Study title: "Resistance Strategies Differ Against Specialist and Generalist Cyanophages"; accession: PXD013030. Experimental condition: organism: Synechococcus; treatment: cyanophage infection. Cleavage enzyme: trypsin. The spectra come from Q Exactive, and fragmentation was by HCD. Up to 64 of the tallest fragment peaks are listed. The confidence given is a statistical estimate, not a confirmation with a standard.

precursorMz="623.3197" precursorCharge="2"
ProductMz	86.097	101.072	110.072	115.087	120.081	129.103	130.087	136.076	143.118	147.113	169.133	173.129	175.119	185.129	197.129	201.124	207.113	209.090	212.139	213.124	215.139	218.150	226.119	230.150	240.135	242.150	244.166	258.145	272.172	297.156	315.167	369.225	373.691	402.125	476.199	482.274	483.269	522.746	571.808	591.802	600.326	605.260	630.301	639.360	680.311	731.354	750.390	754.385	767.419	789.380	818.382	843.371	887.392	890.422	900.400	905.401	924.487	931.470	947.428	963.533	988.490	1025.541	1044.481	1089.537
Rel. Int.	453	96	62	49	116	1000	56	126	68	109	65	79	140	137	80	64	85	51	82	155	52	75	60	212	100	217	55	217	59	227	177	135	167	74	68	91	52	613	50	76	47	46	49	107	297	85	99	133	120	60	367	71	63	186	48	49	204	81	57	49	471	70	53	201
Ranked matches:
- (cam)-VTGISTM(ox)NPPR 0.80
Precursor neutral mass: 1244.625 Da
Matched peaks: 129.103 is a(1); 988.490 is y(9); 86.097 is imm(L/I); 818.382 is y(7); 297.156 is b(3)-18; 258.145 is b(2); 230.150 is a(2); 924.487 is y(9)-64; 1089.537 is y(10); 315.167 is b(3); 175.119 is y(1); 369.225 is y(3); 754.385 is y(7)-64; 240.135 is b(2)-18; 731.354 is y(6); 931.470 is y(8); 173.129 is IS-28 internal; 1025.541 is y(10)-64; 201.124 is IS internal; 272.172 is y(2); 483.269 is y(4); 630.301 is y(5)